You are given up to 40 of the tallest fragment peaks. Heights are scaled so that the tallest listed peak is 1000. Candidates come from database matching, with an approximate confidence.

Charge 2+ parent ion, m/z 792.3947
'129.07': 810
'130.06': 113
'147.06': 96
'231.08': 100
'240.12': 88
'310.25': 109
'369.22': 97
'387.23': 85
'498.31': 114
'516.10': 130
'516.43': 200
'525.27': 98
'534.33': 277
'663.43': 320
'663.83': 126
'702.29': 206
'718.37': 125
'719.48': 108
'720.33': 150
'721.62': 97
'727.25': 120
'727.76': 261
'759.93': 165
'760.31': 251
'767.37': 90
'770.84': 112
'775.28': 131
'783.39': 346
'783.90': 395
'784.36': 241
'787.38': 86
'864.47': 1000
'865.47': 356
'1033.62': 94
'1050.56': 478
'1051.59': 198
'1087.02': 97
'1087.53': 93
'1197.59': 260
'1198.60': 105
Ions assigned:
147.06: y1 +K
310.25: y2 +Y
525.27: y4 +NT
767.37: y6 +NK
864.47: y7 +P
1050.56: y8 +W
1197.59: y9 +F
663.43: y10(2+) +K
387.23: b3 +EEK
534.33: b4 +F
720.33: b5 +W
129.07: y1-H2O
369.22: b3-H2O
702.29: b5-H2O
231.08: a2
783.39: prec-H2O(2+)
865.47: y7+i
1051.59: y8+i
1198.60: y9+i
Peptide matches:
1. EEKFWPNKNTYK	0.99
Chemical formula: C74H106N18O21; Monoisotopic mass: 1582.7780 Da; Intensity explained: 62%; Stretches of unproven order: N7-K8, N9-T10

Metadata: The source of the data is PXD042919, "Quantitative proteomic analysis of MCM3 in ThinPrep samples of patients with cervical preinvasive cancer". Sample origin: Homo sapiens. Recorded for this sample: material: cervical cytology cells (ThinPrep liquid-based sample); method: Orbitrap Fusion, DDA. The proteins were cleaved with trypsin. Low-resolution MS/MS; allow 0.5 m/z on fragment masses.